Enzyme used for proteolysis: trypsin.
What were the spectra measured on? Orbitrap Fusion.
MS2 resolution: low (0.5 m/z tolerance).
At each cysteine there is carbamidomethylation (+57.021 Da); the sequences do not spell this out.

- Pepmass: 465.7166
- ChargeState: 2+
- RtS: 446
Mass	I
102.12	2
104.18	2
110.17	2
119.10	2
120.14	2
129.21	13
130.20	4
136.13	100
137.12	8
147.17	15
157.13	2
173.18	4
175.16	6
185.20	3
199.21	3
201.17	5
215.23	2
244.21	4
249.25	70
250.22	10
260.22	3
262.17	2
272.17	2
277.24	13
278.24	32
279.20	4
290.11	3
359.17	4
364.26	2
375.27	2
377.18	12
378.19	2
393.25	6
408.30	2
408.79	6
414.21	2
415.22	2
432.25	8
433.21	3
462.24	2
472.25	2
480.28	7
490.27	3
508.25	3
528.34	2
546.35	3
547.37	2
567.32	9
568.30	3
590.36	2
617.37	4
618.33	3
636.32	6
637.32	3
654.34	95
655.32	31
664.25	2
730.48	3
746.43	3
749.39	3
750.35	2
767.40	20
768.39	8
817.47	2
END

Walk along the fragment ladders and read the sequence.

For the precursor at m/z 465.7166 in charge state 2+, the neutral mass is 929.419 Da.

From a start of water plus a proton (19.018), the y ions read from the C-terminal end:
y1 147.17: +128.15 = K/Q
y2 278.24: +131.07 = M
y3 393.25: +115.01 = D
y4 480.28: +87.03 = S
y5 567.32: +87.04 = S
y6 654.34: +87.02 = S
y7 767.40: +113.06 = L/I
From: last y ion; to: whole peptide (MH+); difference: 163.03 = Y

Series: b; read from: N-terminus; start: a proton (1.007):
b2 277.24: +276.23 = maybe E + F, or E + M(+15.99), or L/I + Y; order not shown
b3 364.26: +87.02 = S

It matches YLSSSDMK, which is 929.416 Da by calculation. Telling L from I or K from Q takes more than these masses.

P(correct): 99%
Ions assigned: 147.17 y1, 278.24 y2, 393.25 y3, 480.28 y4, 567.32 y5, 654.34 y6, 767.40 y7, 277.24 b2, 364.26 b3, 129.21 y1-H2O, 462.24 y4-H2O, 749.39 y7-H2O, 249.25 a2, 568.30 y5 isotope, 655.32 y6 isotope, 768.39 y7 isotope